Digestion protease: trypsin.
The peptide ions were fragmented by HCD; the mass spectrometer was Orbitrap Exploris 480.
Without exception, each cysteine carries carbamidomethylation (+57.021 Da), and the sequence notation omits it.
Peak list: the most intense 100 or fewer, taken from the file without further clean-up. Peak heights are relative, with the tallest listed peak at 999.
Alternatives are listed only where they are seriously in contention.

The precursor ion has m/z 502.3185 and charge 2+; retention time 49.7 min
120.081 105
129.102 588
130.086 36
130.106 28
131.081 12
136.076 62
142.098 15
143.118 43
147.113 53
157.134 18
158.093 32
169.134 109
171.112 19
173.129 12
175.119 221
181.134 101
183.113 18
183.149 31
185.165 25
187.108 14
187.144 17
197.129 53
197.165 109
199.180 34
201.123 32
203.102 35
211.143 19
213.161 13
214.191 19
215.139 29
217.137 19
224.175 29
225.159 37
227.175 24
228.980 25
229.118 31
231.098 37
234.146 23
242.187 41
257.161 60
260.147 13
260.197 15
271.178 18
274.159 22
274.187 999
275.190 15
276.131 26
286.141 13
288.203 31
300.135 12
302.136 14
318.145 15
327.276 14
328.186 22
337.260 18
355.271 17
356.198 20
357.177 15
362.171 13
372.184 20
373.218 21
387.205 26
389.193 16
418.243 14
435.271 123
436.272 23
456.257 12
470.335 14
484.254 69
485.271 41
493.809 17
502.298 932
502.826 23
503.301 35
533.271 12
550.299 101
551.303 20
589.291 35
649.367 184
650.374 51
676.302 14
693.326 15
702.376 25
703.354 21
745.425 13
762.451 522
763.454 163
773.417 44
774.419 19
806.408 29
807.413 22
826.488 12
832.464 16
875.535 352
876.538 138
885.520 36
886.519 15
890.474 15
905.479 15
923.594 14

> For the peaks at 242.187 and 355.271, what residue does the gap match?
The difference is 113.084, which corresponds to leucine or isoleucine (L/I), residue mass 113.084.

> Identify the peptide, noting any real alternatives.
#1 KLLVDFLR, 99%

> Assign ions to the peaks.
175.12 → y1+
288.20 → y2+
435.27 → y3+
550.30 → y4+
649.37 → y5+
762.45 → y6+
875.54 → y7+
242.19 → b2+
355.27 → b3+
158.09 → y1-NH3+
271.18 → y2-NH3+
418.24 → y3-NH3+
533.27 → y4-NH3+
745.43 → y6-NH3+
373.22 → y6-NH3++
224.18 → b2-H2O+
225.16 → b2-NH3+
337.26 → b3-H2O+
214.19 → a2+
327.28 → a3+
493.81 → p-NH3++
328.19 → internal LVD
362.17 → internal VDF
120.08 → immonium F
436.27 → y3+ isotope
551.30 → y4+ isotope
650.37 → y5+ isotope
763.45 → y6+ isotope
876.54 → y7+ isotope

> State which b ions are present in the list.
b2 and b3.

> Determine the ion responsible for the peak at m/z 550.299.
The peak at m/z 550.299 is assigned to y4+, which represents the last 4 residues (DFLR), charge 1+.

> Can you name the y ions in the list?
y1, y2, y3, y4, y5, y6 and y7.